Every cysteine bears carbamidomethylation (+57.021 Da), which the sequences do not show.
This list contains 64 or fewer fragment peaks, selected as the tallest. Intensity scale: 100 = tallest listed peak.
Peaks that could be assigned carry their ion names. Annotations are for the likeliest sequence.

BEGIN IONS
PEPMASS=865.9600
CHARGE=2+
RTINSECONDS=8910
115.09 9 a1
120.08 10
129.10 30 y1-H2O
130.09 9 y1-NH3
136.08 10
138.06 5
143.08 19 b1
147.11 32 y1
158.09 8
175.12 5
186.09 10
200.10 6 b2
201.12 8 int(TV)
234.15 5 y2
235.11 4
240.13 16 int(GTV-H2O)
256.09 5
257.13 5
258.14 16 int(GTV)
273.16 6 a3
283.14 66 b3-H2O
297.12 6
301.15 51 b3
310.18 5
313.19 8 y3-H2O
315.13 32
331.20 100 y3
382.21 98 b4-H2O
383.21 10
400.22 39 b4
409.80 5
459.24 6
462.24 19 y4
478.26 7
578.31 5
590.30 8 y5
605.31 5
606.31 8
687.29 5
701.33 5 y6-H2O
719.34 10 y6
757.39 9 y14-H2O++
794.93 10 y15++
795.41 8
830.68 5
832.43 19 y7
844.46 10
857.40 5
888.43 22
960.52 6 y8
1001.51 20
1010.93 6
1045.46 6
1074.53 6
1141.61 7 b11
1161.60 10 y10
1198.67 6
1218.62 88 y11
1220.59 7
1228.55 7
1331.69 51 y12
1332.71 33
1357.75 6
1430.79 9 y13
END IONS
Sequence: (+43.01)-VGTVIGSNKLEQMPSK [0.99]
Modified residues: carbamylation on the N-terminus; Molecular formula: C73H127N21O25S; Theoretical neutral mass: 1729.9033 Da; Mass error: +1.3 ppm; Intensity explained: 72%; From protein: Poly [ADP-ribose] polymerase 1 (PARP1, P09874); Protein positions: 592-607; Protein's organism: Homo sapiens; Order not shown by the fragments: S7-N8

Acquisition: The sample was obtained from Homo sapiens. Sample details: strain: HEK293T; material: cells; method: Q Exactive, data-dependent MS/MS. Protein digestion was performed with trypsin. Tandem mass spectra were obtained by HCD.